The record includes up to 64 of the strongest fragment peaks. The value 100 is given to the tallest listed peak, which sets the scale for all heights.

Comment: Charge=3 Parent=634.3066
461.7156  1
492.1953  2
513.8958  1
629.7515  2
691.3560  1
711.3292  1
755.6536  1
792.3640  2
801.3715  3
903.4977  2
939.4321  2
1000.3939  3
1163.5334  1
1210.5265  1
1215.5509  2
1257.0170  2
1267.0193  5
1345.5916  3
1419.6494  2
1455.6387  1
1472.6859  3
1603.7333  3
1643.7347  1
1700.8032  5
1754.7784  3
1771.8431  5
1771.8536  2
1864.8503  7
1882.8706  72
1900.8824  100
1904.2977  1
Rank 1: EAVEKEFEPLLNWMK + a potassium ion in place of a proton (+37.956 Da) (site open)
How sure: toss-up
Precursor neutral mass: 1899.898 Da
Ion assignments: 1900.88 (prec); 1700.80 (y13); 1472.69 (y11); 1754.78 (b14); 801.37 (y12++); 1000.39 (b8); 1419.65 (b12-H2O); 1215.55 (y9); 1771.85 (y14); 492.20 (b8-NH3++); 792.36 (y12-H2O++); 1210.53 (b10); 691.36 (y5); 1455.64 (y11-NH3)

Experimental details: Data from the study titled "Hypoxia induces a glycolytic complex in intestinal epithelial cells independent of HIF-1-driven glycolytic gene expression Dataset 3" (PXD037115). The sample was sourced from Homo sapiens. The study asks how hypoxia promotes glycolysis beyond HIF-1-driven transcription of glycolytic enzymes. Rate-limiting glycolytic enzymes were immunoprecipitated from Caco-2 intestinal epithelial cells kept in normoxia or hypoxia (1% O2), and their interactomes were analysed by mass spectrometry. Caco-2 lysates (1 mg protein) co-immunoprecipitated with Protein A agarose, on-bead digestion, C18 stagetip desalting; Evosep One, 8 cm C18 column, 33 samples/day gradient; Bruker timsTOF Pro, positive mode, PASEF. Experimental condition: strain: Caco-2; material: cells. Digestion of the proteins employed trypsin. Fragment m/z values are singly charged equivalents where a charge could be assigned, and as recorded otherwise.